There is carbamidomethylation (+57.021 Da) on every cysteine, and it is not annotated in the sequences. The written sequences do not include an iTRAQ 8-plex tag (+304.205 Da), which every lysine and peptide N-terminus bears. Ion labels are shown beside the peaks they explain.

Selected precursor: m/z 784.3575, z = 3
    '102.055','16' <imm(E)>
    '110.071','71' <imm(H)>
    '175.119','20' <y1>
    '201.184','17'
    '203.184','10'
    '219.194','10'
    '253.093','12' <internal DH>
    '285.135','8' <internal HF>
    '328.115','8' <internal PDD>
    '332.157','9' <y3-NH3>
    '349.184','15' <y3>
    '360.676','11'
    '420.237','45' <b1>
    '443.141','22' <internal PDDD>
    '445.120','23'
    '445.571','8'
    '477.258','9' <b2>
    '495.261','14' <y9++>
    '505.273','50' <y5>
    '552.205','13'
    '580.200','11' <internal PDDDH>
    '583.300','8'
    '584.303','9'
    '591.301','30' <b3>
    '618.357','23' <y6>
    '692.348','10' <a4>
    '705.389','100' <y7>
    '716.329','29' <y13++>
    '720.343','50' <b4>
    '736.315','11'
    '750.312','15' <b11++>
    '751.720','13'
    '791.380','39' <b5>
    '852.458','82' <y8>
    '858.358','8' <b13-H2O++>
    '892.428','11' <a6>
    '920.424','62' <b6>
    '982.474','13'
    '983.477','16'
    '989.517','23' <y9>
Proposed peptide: DGNEAEPDDDHFSIGVSSR
Chance of being right: 99%
Alternative assignments: nothing close
PTMs: only the fixed ones
Chemical formula: C90[13C]7H147N28[15N]O39
Share of listed intensity explained: 83%
Cleavages seen: 13 of 18
Neutral mass: 2350.051 Da
Order taken from the database: P7-D10, G15-V16

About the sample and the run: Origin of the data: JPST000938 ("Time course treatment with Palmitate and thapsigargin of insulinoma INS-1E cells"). Sample source (organism): Rattus rattus. Conditions of this sample: material: INS-1E insulinoma cells; strain: INS-1E. Proteolytic enzyme: trypsin. Spectra from LTQ Orbitrap Velos, fragmentation method HCD.